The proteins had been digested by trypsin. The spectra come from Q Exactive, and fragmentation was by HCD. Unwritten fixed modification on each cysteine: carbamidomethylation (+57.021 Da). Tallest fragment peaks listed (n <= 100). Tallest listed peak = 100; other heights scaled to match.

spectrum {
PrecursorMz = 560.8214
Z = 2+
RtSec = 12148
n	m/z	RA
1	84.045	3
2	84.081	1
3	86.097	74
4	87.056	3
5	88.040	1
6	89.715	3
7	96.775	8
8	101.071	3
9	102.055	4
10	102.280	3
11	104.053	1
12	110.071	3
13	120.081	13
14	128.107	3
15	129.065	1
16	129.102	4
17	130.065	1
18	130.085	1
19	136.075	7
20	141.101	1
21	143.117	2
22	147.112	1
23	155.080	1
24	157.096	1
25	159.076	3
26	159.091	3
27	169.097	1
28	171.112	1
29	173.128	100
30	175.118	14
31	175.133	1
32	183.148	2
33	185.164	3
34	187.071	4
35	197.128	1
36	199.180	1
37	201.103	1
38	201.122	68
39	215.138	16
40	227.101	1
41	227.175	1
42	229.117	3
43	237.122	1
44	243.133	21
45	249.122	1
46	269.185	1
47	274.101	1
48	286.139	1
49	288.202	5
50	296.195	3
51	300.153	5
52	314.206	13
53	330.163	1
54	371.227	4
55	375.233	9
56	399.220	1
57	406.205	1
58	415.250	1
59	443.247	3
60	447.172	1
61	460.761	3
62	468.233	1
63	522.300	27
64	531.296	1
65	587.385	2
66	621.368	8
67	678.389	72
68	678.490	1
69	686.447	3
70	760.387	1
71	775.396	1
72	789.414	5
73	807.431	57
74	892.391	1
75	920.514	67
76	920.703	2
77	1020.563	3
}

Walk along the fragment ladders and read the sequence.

The neutral mass of the precursor (m/z 560.8214, 2+) is 1119.628 Da.

Beginning at water plus a proton (19.018), read the y ions from the C-terminus:
y1 175.118: +156.100 = R
y2 288.202: +113.084 = L/I
y3 375.233: +87.031 = S
y4 522.300: +147.067 = F
y5 621.368: +99.068 = V
y6 678.389: +57.021 = G
y7 807.431: +129.042 = E
y8 920.514: +113.083 = L/I
From the last y ion to the intact peptide (MH+): 200.12 = a gap, perhaps L/I + S, or T + V

The b-ion series, read from the N-terminus, with a start of 1.007 (one proton):
b2 201.122: +200.115 = a gap, perhaps L/I + S, or T + V
b3 314.206: +113.084 = L/I
b4 443.247: +129.041 = E

These steps get as far as [200.115]LEGVFSLR, leaving the gaps open. I and L are not distinguished.

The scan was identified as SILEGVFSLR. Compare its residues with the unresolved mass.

Gap 200.115 -> SI (200.116)
The whole peptide comes to 1119.629 Da, against 1119.628 measured.

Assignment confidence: 99%
Peak identities: 175.118 y1 +R, 288.202 y2 +L, 375.233 y3 +S, 522.300 y4 +F, 621.368 y5 +V, 678.389 y6 +G, 807.431 y7 +E, 920.514 y8 +L, 460.761 y8^2+, 201.122 b2 +SI, 314.206 b3 +L, 443.247 b4 +E, 789.414 y7-H2O, 296.195 b3-H2O, 173.128 a2, 415.250 a4, 129.102 int. GV-CO, 157.096 int. GV, 159.076 int. EG-CO, 187.071 int. EG, 199.180 int. IL-CO, 215.138 int. LE-CO, 227.175 int. IL, 243.133 int. LE, 286.139 int. EGV, 300.153 int. LEG, 399.220 int. LEGV, 84.045 E-H2O immonium, 86.097 L/I immonium, 102.055 E immonium, 120.081 F immonium